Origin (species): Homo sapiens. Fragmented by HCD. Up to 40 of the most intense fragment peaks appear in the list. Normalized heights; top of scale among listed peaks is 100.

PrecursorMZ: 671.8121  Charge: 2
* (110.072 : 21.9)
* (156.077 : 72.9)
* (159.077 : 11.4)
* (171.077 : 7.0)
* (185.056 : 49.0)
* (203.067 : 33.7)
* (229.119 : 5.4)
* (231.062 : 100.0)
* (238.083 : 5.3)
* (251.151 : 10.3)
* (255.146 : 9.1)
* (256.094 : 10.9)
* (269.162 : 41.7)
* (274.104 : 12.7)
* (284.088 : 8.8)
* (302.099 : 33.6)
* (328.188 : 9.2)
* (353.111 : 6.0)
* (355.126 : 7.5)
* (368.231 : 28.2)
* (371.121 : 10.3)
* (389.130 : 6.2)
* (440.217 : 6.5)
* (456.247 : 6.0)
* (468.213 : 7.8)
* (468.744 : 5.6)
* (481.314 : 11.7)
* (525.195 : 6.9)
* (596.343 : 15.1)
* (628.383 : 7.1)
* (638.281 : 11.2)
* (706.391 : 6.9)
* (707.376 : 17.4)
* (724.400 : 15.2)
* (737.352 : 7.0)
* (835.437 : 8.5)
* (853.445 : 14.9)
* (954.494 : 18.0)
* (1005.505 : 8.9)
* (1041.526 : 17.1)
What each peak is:
imm. H: 110.072
y1: 156.077
internal AS: 159.077
a2: 203.067
internal DI: 229.119
b2: 231.062
y2-18: 251.151
y2: 269.162
a3: 274.104
b3-18: 284.088
b3: 302.099
internal DIV: 328.188
y3: 368.231
b4-18: 371.121
b4: 389.130
internal QDIV: 456.247
y8-18^2+: 468.744
y4: 481.314
y5: 596.343
y6-18: 706.391
y6-17: 707.376
y6: 724.400
y7-18: 835.437
y7: 853.445
y8: 954.494
y9: 1041.526
Best match: DDASTEQDIVLH (confidence 0.99)
PTMs: none; Chemical formula: C55H87N15O24; Error: +3.6 ppm; Intensity explained: 78%; Bonds covered: 10 of 11; From protein: Kinesin-like protein KIF16B (KIF16B, Q96L93)